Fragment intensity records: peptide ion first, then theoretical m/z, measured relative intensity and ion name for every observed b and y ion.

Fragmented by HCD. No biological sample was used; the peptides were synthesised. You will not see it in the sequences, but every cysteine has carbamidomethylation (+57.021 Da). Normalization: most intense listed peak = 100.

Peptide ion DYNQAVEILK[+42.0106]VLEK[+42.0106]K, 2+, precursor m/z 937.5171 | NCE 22
147.1128	13	y1
279.0975	5	b2
317.2183	28	y2
393.1405	7	b3
446.2609	71	y3
521.1990	20	b4
559.3450	47	y4
592.2361	50	b5
658.4134	36	y5
691.3046	42	b6
741.4505	6	y12^2
798.4720	19	y13^2
820.3472	18	b7
828.5189	48	y6
880.0037	1	y14^2
933.4312	26	b8
941.6030	49	y7
1046.5153	27	b9
1054.6870	31	y8
1183.7296	100	y9
1216.6208	26	b10
1282.7981	63	y10
1315.6892	37	b11
1353.8352	40	y11
1428.7733	28	b12
1481.8938	9	y12
1557.8159	7	b13
1727.9214	4	b14

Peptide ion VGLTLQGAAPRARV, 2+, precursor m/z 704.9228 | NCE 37
157.0972	2	b2
270.1812	6	b3
345.2245	3	y3
371.2289	9	b4
399.2407	1	y8^2
463.2700	2	y9^2
484.3130	2	b5
519.8120	4	y10^2
570.3358	6	y11^2
598.3784	2	y5
626.8779	3	y12^2
646.3833	6	b13^2
655.3886	100	y13^2
669.4155	2	y6
740.4526	2	y7
797.4741	8	y8
908.5200	15	b10
925.5327	8	y9
1038.6167	4	y10
1064.6211	1	b11
1139.6643	2	y11

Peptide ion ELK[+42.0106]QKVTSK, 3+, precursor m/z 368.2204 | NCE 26
147.1128	19	y1
217.6341	4	y4^2
234.1448	24	y2
281.6816	15	y5^2
335.1925	57	y3
345.7109	11	y6^2
413.2395	25	b3
430.7636	100	y7^2
434.2609	26	y4
435.2582	3	b7^2
487.3057	14	y8^2
562.3559	9	y5
690.4145	5	y6

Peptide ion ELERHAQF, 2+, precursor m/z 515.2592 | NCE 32
166.0863	52	y1
294.1448	14	y2
333.1719	26	b5^2
368.6905	23	b6^2
432.7198	100	b7^2
528.2776	16	b4
665.3365	31	b5
736.3737	71	b6
787.3846	42	y6
864.4323	19	b7

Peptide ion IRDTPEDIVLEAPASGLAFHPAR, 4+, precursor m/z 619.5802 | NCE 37
175.1190	9	y1
240.6375	2	y4^2
246.1561	2	y2
270.1924	2	b2
314.1717	4	y5^2
343.2088	34	y3
349.6903	2	y6^2
356.6848	2	b6^2
375.2051	6	y11^3
385.2194	2	b3
406.2323	2	y7^2
414.1983	17	b7^2
434.7430	3	y8^2
470.7404	10	b8^2
478.2591	9	y9^2
480.2677	18	y4
486.2671	8	b4
513.7776	6	y10^2
520.2745	4	b9^2
562.3040	39	y11^2
597.8226	11	y12^2
627.3362	16	y5
662.3439	1	y13^2
698.3733	30	y6
712.3624	7	b6
718.8859	2	y14^2
811.4573	7	y7
827.3893	100	b7
868.4788	17	y8
940.4734	41	b8
955.5108	28	y9
1026.5480	20	y10
1039.5419	25	b9
1123.6007	16	y11
1152.6259	3	b10
1194.6378	3	y12
1281.6685	2	b11

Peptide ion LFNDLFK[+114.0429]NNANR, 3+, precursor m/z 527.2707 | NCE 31
175.1190	13	y1
261.1598	40	b2
289.1619	23	y2
360.1990	32	y3
375.2027	4	b3
415.7150	30	y6^2
474.2419	43	y4
489.2492	29	y7^2
490.2296	25	b4
545.7913	28	y8^2
588.2849	100	y5
603.3137	47	b5
660.3262	45	y10^2
733.8604	40	y11^2
750.3821	7	b6
830.4227	51	y6
977.4911	47	y7
1090.5752	11	y8
1205.6022	4	y9

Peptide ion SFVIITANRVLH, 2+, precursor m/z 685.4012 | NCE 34
156.0768	38	y1
235.1077	100	b2
269.1608	8	y2
334.1761	84	b3
368.2292	2	y3
405.7327	3	y7^2
447.2602	15	b4
462.2747	7	y8^2
518.8167	6	y9^2
524.3303	2	y4
560.3442	2	b5
568.3510	4	y10^2
638.3733	9	y5
709.4104	18	y6
810.4581	58	y7
923.5421	54	y8
1002.5731	4	b9
1036.6262	30	y9
1101.6415	4	b10
1135.6946	7	y10
1214.7256	7	b11

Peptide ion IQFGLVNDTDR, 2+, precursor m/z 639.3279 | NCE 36
175.1190	36	y1
242.1499	41	b2
290.1459	3	y2
389.2183	2	b3
391.1936	27	y3
446.2398	2	b4
506.2205	5	y4
620.2634	25	y5
719.3318	30	y6
832.4159	10	y7
887.4622	4	b8
889.4374	45	y8
1036.5059	100	y9
1164.5643	3	y10

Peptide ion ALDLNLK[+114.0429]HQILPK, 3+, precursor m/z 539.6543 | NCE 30
147.1128	4	y1
185.1284	18	b2
244.1656	47	y2
300.1554	11	b3
357.2496	8	y3
368.2292	2	y6^2
470.3337	2	y4
489.2982	4	y7^2
545.8402	5	y8^2
598.3923	4	y5
602.8617	20	y9^2
659.4037	22	y10^2
716.9172	100	y11^2
735.4512	11	y6
773.4592	10	y12^2
977.5891	5	y7
1090.6731	1	y8

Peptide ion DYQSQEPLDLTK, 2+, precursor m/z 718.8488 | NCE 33
147.1128	10	y1
248.1605	21	y2
279.0975	31	b2
343.7078	1	y6^2
361.2445	20	y3
407.1561	21	b3
476.2715	19	y4
494.1881	8	b4
589.3555	5	y5
622.2467	1	b5
686.4083	100	y6
751.2893	5	b6
815.4509	29	y7
943.5095	11	y8
1030.5415	69	y9
1158.6001	7	y10

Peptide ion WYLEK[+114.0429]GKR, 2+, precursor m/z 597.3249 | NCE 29
175.1190	17	y1
303.2139	3	y2
350.1499	25	b2
360.2354	12	y3
422.7536	21	y6^2
463.2340	5	b3
504.2853	28	y7^2
592.2766	2	b4
602.3733	17	y4
731.4158	36	y5
834.4145	2	b5
844.4999	100	y6
1007.5632	35	y7